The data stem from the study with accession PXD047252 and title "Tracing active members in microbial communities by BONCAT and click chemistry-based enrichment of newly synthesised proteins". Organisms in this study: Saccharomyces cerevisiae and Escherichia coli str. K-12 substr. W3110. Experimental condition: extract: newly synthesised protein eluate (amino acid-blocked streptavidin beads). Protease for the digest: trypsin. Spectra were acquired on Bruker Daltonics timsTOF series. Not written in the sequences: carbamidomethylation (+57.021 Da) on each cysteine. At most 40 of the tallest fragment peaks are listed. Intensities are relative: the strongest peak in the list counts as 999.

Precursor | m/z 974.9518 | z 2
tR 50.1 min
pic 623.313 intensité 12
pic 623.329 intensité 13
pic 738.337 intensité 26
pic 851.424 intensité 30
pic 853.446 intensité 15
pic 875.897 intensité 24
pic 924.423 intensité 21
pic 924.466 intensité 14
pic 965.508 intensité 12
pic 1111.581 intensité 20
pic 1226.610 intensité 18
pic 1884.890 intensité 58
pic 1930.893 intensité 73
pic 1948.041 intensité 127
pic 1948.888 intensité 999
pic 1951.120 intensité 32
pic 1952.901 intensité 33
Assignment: TPFM(ox)TEDFLLDTEFAR
Conf.: probable, 90%
Mods: oxidation on M4
Elemental formula: C88H129N19O29S
Calculated monoisotopic mass: 1947.8924 Da
Precursor mass error: -1.7 ppm
Intensity explained: 75%
Backbone bonds with an ion: 7 of 15
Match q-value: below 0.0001
Source protein: Uronate isomerase (uxaC, Q8XAI7)
Protein's organism: Escherichia coli
Order taken from the database: F3-E6, F8-L9, T12-R16
Fragment ions:
1948.888 → prec
851.424 → y7
738.337 → y6
875.897 → y14++
924.423 → y15++
1111.581 → y9
1226.610 → y10
623.313 → y5